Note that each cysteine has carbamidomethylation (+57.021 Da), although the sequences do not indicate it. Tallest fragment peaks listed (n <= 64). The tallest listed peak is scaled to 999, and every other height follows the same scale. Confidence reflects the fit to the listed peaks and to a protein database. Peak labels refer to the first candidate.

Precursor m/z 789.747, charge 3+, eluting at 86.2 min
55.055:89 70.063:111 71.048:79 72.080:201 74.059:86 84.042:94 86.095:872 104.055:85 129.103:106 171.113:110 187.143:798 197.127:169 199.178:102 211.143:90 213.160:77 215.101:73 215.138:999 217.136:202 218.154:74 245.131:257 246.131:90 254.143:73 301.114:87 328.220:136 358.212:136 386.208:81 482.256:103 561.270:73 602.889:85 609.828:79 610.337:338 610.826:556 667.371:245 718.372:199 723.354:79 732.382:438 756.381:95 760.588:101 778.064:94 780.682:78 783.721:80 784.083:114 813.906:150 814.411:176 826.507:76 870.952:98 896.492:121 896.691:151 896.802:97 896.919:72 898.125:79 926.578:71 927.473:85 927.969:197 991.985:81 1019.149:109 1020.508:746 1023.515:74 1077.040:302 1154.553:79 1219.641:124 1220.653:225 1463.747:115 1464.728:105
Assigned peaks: imm P at 70.063; imm V at 72.080; y1++ at 74.059; imm L/I at 86.095; y1-H2O+ at 129.103; int LG at 171.113; a2+ at 187.143; b2-H2O+ at 197.127; int PL at 211.143; int LV at 213.160; int VD at 215.101; b2+ at 215.138; y2+ at 218.154; int GEN at 301.114; b3+ at 328.220; y4-NH3+ at 386.208; y13++ at 732.382; precursor-NH3+++ at 784.083; y14++ at 813.906; y14++ isotope at 814.411; y16++ at 927.473; y17++ at 991.985; y18++ at 1020.508; y19++ at 1077.040; y10+ at 1154.553; y13+ at 1463.747
Proposed peptides: {"TLLGENLYPLVDQLEHENAAK": "90%"}
Molecular formula: C105H167N27O35 | Monoisotopic mass: 2366.2118 Da | Backbone bonds with an ion: 9 of 20 | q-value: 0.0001 | Source protein: Polyadenylate-binding protein (L484_007218, W9QTQ3) | Position in protein: 565-585 | Order not shown by the fragments: T1-L2, N6-L7, P9-V11, D12-A19

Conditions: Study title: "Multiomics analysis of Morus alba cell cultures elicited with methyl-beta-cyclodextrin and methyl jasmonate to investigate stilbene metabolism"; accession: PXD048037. Sample source (organism): Morus alba. The sample: material: suspension culture cells; extract: total protein, phenol extraction, tryptic digest. Proteins were subjected to digestion with trypsin. Instrument and fragmentation method: 6550 iFunnel Q-TOF LC/MS, CID.